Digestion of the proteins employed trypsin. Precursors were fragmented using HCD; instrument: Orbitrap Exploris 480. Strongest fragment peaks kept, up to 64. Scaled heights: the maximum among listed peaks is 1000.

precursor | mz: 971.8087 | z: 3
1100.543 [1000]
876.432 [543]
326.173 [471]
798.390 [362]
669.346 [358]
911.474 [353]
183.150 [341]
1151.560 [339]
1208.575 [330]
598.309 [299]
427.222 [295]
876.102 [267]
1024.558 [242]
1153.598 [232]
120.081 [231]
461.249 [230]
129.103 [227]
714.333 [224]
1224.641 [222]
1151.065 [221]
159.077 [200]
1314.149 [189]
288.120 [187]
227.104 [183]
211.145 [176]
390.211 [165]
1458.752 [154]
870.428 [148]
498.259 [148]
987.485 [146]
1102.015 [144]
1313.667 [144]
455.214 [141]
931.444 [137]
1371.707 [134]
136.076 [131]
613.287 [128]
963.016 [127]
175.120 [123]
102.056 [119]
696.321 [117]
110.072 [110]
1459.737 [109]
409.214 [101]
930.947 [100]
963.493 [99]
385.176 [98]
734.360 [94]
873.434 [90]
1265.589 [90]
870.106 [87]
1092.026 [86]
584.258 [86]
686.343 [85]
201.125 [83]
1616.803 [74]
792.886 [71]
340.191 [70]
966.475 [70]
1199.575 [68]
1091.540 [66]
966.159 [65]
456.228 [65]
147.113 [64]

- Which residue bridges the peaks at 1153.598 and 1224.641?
  Gap of 71.043 observed, consistent with residue mass 71.037 for alanine (A).

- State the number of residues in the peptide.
  28 residues long.

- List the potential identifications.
  1. TGEPIDTPELDESASFAELLEAHAGGTR: strong

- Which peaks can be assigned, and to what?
  102.056: imm(E)
110.072: imm(H)
120.081: imm(F)
159.077: b2
175.120: y1
183.150: int. PI-CO
211.145: int. PI
227.104: int. EP
288.120: b3
326.173: y7-H2O++
340.191: int. EPI
385.176: b4
390.211: y4
427.222: int. PIDT
455.214: int. EPID
461.249: y5
498.259: b5
584.258: int. PELDE
598.309: y6
613.287: b6
669.346: y7
686.343: a7
696.321: b7-H2O
714.333: b7
798.390: y8
873.434: y17++
876.102: y25+++
876.432: y25+++ M+1
911.474: y9
930.947: y18++
931.444: y18++ M+1
987.485: y19++
1024.558: y10
1091.540: y21-H2O++
1092.026: y21-NH3++
1100.543: y21++
1151.065: y22++
1151.560: y22++ M+1
1153.598: y11
1199.575: y23-H2O++
1208.575: y23++
1224.641: y12
1371.707: y13
1458.752: y14
1616.803: y16